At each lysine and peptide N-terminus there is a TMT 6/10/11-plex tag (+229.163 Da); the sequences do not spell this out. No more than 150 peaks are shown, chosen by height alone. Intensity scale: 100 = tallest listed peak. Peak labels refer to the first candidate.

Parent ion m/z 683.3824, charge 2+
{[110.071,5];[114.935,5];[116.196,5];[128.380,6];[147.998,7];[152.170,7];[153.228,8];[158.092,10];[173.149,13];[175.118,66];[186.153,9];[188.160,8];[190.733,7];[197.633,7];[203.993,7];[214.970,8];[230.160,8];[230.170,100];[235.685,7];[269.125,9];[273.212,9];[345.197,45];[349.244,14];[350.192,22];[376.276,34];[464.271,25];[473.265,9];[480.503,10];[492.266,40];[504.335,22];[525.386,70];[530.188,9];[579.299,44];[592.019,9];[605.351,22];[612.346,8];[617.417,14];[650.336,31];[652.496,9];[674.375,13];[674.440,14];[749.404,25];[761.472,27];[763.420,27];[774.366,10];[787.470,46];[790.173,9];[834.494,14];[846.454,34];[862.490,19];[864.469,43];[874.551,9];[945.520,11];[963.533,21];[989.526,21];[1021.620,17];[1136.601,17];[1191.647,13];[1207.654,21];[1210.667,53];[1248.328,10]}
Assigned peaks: y1-NH3 (158.092), y1 (175.118), cleaved tag (230.170), a1 (349.244), b2 (464.271), b3 (579.299), b4 (650.336), precursor-H2O++ (674.375), b5 (763.420), y7 (787.470), b6-H2O (846.454), b6 (864.469), b7-H2O (945.520), b7 (963.533), y9 (989.526), b9 (1191.647)
Leading candidate: FSDALTVVER
Estimated confidence: 99%
Formula: C58[13C]4H101N14[15N]O19
Share of listed intensity explained: 43%
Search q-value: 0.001
Observed mass: 1364.750 Da

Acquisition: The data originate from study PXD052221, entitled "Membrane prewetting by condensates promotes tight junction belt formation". The biological material was derived from Canis lupus familiaris. Peptides were produced with trypsin as the protease. What were the spectra measured on? Orbitrap Fusion Lumos.